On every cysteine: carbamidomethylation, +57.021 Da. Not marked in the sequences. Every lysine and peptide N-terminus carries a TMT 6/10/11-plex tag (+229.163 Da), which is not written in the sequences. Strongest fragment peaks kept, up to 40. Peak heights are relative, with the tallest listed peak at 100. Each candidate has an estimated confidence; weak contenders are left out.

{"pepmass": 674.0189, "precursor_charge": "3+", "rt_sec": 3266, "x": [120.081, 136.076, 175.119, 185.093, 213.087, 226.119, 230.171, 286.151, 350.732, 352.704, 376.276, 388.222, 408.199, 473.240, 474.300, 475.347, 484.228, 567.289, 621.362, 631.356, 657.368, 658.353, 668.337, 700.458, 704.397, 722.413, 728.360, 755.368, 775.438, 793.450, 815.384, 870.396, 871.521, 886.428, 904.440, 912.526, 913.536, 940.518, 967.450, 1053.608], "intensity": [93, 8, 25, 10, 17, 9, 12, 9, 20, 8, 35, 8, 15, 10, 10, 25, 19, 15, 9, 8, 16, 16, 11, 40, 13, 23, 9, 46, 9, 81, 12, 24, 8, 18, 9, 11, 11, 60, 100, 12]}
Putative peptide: LMFTAFLPDSTGSFTR
Reliability: confident
Formula: C90[13C]4H143N20[15N]O26S
Calculated mass: 2019.0338 Da
Matched intensity: 69%
Backbone bonds with an ion: 11 of 15
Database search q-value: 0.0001
Protein match: Nuclear factor NF-kappa-B p105 subunit (Nfkb1, Q63369)
Taxon: Rattus norvegicus
Order taken from the database: L1-M2, G12-T15
Peak labels:
mz,ion
120.08,F immonium
175.12,y1
185.09,internal PD-CO
213.09,internal PD
230.17,tag ion
473.24,internal FLPD
474.30,b2
484.23,y9^2
567.29,y5
621.36,b3
668.34,y6
704.40,b4-H2O
722.41,b4
755.37,y7
775.44,b5-H2O
793.45,b5
870.40,y8
912.53,a6
913.54,a6+i
940.52,b6
967.45,y9
1053.61,b7

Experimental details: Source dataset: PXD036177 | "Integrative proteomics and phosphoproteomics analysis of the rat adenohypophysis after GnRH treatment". Derived from Rattus norvegicus. Conditions of this sample: material: adenohypophysis; multiplexed conditions: negative control and GnRH (gonadorelin) treated. Proteins were subjected to digestion with trypsin. Peptides were fragmented with HCD and the spectra were recorded on Q Exactive HF.